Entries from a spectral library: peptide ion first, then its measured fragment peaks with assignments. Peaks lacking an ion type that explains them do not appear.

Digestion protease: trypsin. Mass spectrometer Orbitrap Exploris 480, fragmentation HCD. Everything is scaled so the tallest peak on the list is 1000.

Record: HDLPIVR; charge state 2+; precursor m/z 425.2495
m/z 110.071 I 967 <immonium H>
m/z 112.086 I 66 <immonium R-NH3>
m/z 158.092 I 104 <y1-NH3>
m/z 175.118 I 698 <y1>
m/z 253.092 I 243 <b2>
m/z 257.160 I 112 <y2-NH3>
m/z 274.186 I 1000 <y2>
m/z 348.165 I 96 <b3-H2O>
m/z 484.324 I 191 <y4>
m/z 597.406 I 235 <y5>
m/z 712.432 I 273 <y6>
Probability: 98%

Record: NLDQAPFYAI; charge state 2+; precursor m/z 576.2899
m/z 120.080 I 443 <immonium F>
m/z 132.101 I 419 <y1>
m/z 136.075 I 1000 <immonium Y>
m/z 141.102 I 28 <int AP-CO>
m/z 169.096 I 57 <int AP>
m/z 185.128 I 159 <y2-H2O>
m/z 200.102 I 35 <int QA>
m/z 200.138 I 225 <a2>
m/z 201.122 I 99 <int LD-CO>
m/z 203.138 I 265 <y2>
m/z 207.111 I 80 <int YA-CO>
m/z 217.133 I 99 <int PF-CO>
m/z 228.132 I 141 <b2>
m/z 229.118 I 38 <int LD>
m/z 235.106 I 95 <int YA>
m/z 244.091 I 71 <int DQ>
m/z 245.127 I 140 <int PF>
m/z 315.129 I 46 <int DQA>
m/z 343.159 I 36 <b3>
m/z 408.189 I 73 <int PFY>
m/z 471.215 I 55 <b4>
m/z 479.223 I 47 <int APFY>
m/z 524.244 I 36 <b5-H2O>
m/z 525.227 I 58 <b5-NH3>
m/z 542.253 I 242 <b5>
m/z 639.307 I 36 <b6>
m/z 786.375 I 57 <b7>
Probability: 99%

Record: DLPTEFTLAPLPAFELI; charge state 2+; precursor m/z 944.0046
m/z 120.080 I 1000 <immonium F>
m/z 132.101 I 159 <y1>
m/z 201.122 I 232 <a2>
m/z 229.118 I 108 <b2>
m/z 245.184 I 466 <y2>
m/z 282.180 I 97 <int LAP>
m/z 310.138 I 322 <int PTE-H2O>
m/z 316.163 I 410 <int PAF>
m/z 328.148 I 402 <int PTE>
m/z 379.233 I 170 <int APLP>
m/z 427.212 I 95 <b4>
m/z 445.206 I 966 <int PAFE>
m/z 475.214 I 224 <int PTEF>
m/z 526.296 I 106 <int PLPAF>
m/z 538.250 I 118 <b5-H2O>
m/z 558.284 I 580 <int PAFEL>
m/z 576.261 I 140 <int PTEFT>
m/z 655.344 I 313 <int PLPAFE>
m/z 689.380 I 648 <y6>
m/z 703.327 I 110 <b6>
m/z 786.353 I 161 <b7-H2O>
m/z 804.366 I 216 <b7>
m/z 917.453 I 149 <b8>
m/z 988.494 I 290 <b9>
m/z 1198.626 I 93 <b11>
Probability: 90%